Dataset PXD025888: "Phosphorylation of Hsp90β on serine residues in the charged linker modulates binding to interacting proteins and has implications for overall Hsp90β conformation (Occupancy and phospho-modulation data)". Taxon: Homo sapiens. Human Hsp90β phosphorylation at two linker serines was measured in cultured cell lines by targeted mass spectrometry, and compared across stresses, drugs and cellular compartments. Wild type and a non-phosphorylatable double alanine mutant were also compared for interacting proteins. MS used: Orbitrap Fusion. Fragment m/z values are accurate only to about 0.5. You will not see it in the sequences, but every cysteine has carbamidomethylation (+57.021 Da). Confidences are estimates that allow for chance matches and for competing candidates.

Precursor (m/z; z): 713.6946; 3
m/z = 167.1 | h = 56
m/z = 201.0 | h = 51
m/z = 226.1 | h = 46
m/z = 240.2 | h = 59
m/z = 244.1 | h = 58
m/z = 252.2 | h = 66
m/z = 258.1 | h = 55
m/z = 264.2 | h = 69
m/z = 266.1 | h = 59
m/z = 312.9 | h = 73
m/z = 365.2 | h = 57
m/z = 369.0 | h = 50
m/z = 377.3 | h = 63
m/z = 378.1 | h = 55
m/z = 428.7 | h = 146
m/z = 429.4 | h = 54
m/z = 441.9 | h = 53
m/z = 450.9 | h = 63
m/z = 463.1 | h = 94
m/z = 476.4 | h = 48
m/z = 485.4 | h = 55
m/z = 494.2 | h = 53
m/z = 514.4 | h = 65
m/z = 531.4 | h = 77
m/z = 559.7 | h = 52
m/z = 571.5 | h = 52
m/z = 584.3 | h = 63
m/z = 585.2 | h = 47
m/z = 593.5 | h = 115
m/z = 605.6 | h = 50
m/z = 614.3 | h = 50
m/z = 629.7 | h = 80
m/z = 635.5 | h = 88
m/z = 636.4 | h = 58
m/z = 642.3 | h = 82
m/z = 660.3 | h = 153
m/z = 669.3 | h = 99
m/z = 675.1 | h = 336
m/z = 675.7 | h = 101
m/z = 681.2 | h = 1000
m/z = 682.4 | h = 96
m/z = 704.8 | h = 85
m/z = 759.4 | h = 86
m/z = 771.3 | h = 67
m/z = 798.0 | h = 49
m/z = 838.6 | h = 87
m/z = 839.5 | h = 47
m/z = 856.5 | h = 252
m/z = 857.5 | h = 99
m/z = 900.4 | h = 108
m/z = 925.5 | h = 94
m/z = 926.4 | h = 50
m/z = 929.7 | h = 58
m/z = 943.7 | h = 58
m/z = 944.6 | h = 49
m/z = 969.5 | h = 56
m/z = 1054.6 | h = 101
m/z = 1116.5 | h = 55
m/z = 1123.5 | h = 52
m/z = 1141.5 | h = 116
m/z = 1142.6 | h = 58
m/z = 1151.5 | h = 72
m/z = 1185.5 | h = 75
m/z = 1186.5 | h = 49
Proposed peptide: R[+10.0083]PNK[+8.0142]QEESES[+79.9663]PVER[+10.0083]PLK[+8.0142] [0.98]
Elemental formula: C61[13C]24H144N15[15N]12O33P; Calculated monoisotopic mass: 2138.0607 Da; Precursor mass error: +0.6 ppm; Matched intensity: 52%; Bond coverage: 9 of 16; From protein: SRSF protein kinase 1 (SRPK1, Q96SB4); Position in protein: 302-318; Residues whose order the peaks leave open: R1-P2, N3-E6, S8-E9, P15-K17
Fragment annotation:
m/z = 167.1 | h = 56 | annotation = ?
m/z = 201.0 | h = 51 | annotation = ?
m/z = 226.1 | h = 46 | annotation = ?
m/z = 240.2 | h = 59 | annotation = ?
m/z = 244.1 | h = 58 | annotation = ?
m/z = 252.2 | h = 66 | annotation = ?
m/z = 258.1 | h = 55 | annotation = ?
m/z = 264.2 | h = 69 | annotation = b2
m/z = 266.1 | h = 59 | annotation = y4^2
m/z = 312.9 | h = 73 | annotation = ?
m/z = 365.2 | h = 57 | annotation = y3
m/z = 369.0 | h = 50 | annotation = ?
m/z = 377.3 | h = 63 | annotation = ?
m/z = 378.1 | h = 55 | annotation = ?
m/z = 428.7 | h = 146 | annotation = b10^3 or y7^2
m/z = 429.4 | h = 54 | annotation = ?
m/z = 441.9 | h = 53 | annotation = ?
m/z = 450.9 | h = 63 | annotation = ?
m/z = 463.1 | h = 94 | annotation = y8-98^2
m/z = 476.4 | h = 48 | annotation = ?
m/z = 485.4 | h = 55 | annotation = ?
m/z = 494.2 | h = 53 | annotation = ?
m/z = 514.4 | h = 65 | annotation = ?
m/z = 531.4 | h = 77 | annotation = y4
m/z = 559.7 | h = 52 | annotation = ?
m/z = 571.5 | h = 52 | annotation = ?
m/z = 584.3 | h = 63 | annotation = ?
m/z = 585.2 | h = 47 | annotation = ?
m/z = 593.5 | h = 115 | annotation = b10-98^2
m/z = 605.6 | h = 50 | annotation = ?
m/z = 614.3 | h = 50 | annotation = ?
m/z = 629.7 | h = 80 | annotation = ?
m/z = 635.5 | h = 88 | annotation = ?
m/z = 636.4 | h = 58 | annotation = ?
m/z = 642.3 | h = 82 | annotation = ?
m/z = 660.3 | h = 153 | annotation = y5
m/z = 669.3 | h = 99 | annotation = ?
m/z = 675.1 | h = 336 | annotation = ?
m/z = 675.7 | h = 101 | annotation = y11-18^2
m/z = 681.2 | h = 1000 | annotation = precursor-98^3
m/z = 682.4 | h = 96 | annotation = ?
m/z = 704.8 | h = 85 | annotation = ?
m/z = 759.4 | h = 86 | annotation = y6
m/z = 771.3 | h = 67 | annotation = b6
m/z = 798.0 | h = 49 | annotation = ?
m/z = 838.6 | h = 87 | annotation = ?
m/z = 839.5 | h = 47 | annotation = ?
m/z = 856.5 | h = 252 | annotation = y7
m/z = 857.5 | h = 99 | annotation = y7 13C
m/z = 900.4 | h = 108 | annotation = b7
m/z = 925.5 | h = 94 | annotation = y8-98
m/z = 926.4 | h = 50 | annotation = y8-98 13C
m/z = 929.7 | h = 58 | annotation = ?
m/z = 943.7 | h = 58 | annotation = ?
m/z = 944.6 | h = 49 | annotation = ?
m/z = 969.5 | h = 56 | annotation = ?
m/z = 1054.6 | h = 101 | annotation = y9-98
m/z = 1116.5 | h = 55 | annotation = b9
m/z = 1123.5 | h = 52 | annotation = ?
m/z = 1141.5 | h = 116 | annotation = y10-98
m/z = 1142.6 | h = 58 | annotation = y10-98 13C
m/z = 1151.5 | h = 72 | annotation = ?
m/z = 1185.5 | h = 75 | annotation = b10-98
m/z = 1186.5 | h = 49 | annotation = b10-98 13C